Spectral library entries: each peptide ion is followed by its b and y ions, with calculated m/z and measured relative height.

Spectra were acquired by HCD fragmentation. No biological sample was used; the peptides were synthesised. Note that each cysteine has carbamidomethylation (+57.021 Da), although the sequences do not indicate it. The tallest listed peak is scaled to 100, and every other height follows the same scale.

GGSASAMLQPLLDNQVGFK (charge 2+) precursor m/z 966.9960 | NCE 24
1130.62	100 = y10
803.37	38 = b9
1258.68	18 = y11
675.31	17 = b8
351.20	14 = y3
1371.76	13 = y12
807.40	12 = y7
920.48	9 = y8
562.23	9 = b7
450.27	5 = y4
1126.59	4 = b12
1013.51	4 = b11
147.11	3 = y1
294.18	2 = y2
578.33	2 = y5
1582.79	2 = b16
1483.72	1 = b15
900.42	1 = b10
1502.80	1 = y13

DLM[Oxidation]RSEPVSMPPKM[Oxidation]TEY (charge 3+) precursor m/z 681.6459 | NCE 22
931.43	100 = b16 2+
182.08	84 = y1
881.41	75 = y7
441.21	53 = y7 2+
1162.52	21 = b10
516.24	21 = b9 2+
581.77	19 = b10 2+
423.19	19 = b7 2+
748.33	16 = b6
1031.48	14 = b9
816.38	12 = b14 2+
784.35	11 = y6
506.73	9 = y8 2+
944.45	9 = b8
472.73	7 = b8 2+
311.12	7 = y2
1099.48	6 = y9
376.15	6 = b3

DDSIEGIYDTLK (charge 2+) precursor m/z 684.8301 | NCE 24
938.48	100 = y8
809.44	81 = y7
318.09	45 = b3
639.33	39 = y5
231.06	20 = b2
431.18	15 = b4
560.22	13 = b5
1051.57	12 = y9
476.27	11 = y4
1138.60	9 = y10
752.42	8 = y6
361.24	6 = y3
617.24	5 = b6
147.11	5 = y1
730.33	5 = b7
526.29	4 = y9 2+
569.80	4 = y10 2+
260.20	3 = y2
469.75	1 = y8 2+
893.39	1 = b8
1109.46	1 = b10

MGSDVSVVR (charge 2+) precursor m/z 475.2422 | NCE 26
818.44	100 = y8
460.29	50 = y4
761.42	42 = y7
559.36	25 = y5
674.38	21 = y6
189.07	21 = b2
391.13	10 = b4
276.10	8 = b3
373.26	7 = y3
274.19	5 = y2
175.12	5 = y1
490.20	4 = b5
381.21	1 = y7 2+
280.18	1 = y5 2+
577.23	1 = b6
676.30	1 = b7
409.72	1 = y8 2+

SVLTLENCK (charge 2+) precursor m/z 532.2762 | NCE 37
187.11	100 = b2
421.19	77 = y3
764.36	75 = y6
307.14	66 = y2
663.31	61 = y5
147.11	51 = y1
550.23	51 = y4
877.44	43 = y7
300.19	15 = b3
332.16	4 = y5 2+

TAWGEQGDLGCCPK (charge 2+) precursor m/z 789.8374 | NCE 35
906.38	100 = y8
1220.50	94 = y11
621.25	88 = y5
244.17	84 = y2
734.33	79 = y6
404.20	78 = y3
147.11	69 = y1
1034.44	45 = y9
564.23	43 = y4
173.09	41 = b2
416.19	34 = b4
849.36	24 = y7
582.24	20 = y10 2+
359.17	19 = b3

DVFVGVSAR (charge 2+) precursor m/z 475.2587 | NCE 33
489.28	100 = y5
735.41	50 = y7
588.35	46 = y6
215.10	31 = b2
362.17	13 = b3
175.12	8 = y1
333.19	7 = y3
432.26	6 = y4
246.16	2 = y2
294.68	1 = y6 2+
461.24	1 = b4
518.26	1 = b5